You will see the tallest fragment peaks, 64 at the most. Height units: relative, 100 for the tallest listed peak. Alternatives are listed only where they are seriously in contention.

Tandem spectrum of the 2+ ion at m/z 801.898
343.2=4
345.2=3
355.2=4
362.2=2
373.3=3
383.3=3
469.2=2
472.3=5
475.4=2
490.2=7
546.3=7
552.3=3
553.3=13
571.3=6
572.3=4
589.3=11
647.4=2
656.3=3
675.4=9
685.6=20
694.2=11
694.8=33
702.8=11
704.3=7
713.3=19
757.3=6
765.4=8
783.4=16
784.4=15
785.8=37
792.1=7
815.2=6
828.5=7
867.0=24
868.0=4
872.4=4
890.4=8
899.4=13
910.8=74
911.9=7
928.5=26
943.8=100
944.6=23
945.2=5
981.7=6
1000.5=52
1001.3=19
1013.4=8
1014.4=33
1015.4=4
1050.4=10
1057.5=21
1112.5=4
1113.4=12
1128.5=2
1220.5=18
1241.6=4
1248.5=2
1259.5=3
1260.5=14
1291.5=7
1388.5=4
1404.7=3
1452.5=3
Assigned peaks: y11²⁺ at 694.8, y8 at 1014.4, y6 at 713.3, a10 at 1220.5, y10 at 1260.5, y5 at 553.3, y7 at 899.4, y9 at 1113.4, b5 at 589.3, b8 at 1050.4, b7 at 890.4, b6 at 704.3, b4 at 490.2, b5-H2O at 571.3, b4-H2O at 472.3, y11 at 1388.5, b7-H2O at 872.4, y8+i at 1015.4, b3 at 343.2, y3 at 355.2, b12 at 1452.5, b10 at 1248.5
Candidate peptides:
1. TIQFVDWC(+57.02)PTGFK(+4.03) [very strong]
Elemental formula: C75H103[2H]4N17O20S; Calculated mass: 1601.7850 Da; Explained intensity: 29%; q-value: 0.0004; Measured neutral mass: 1601.781 Da; Residues whose order the peaks leave open: T1-I2, P9-T10, G11-F12

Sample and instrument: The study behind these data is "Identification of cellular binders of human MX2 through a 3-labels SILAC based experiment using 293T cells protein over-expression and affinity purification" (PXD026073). The sample originates from Homo sapiens. Recorded for this sample: strain: 293T; material: cell lysate; extract: streptavidin affinity purification. Proteins were cut into peptides with trypsin. Instrument for these spectra: LTQ Orbitrap Velos. Fragments were measured at unit resolution, so match them within 0.5 m/z.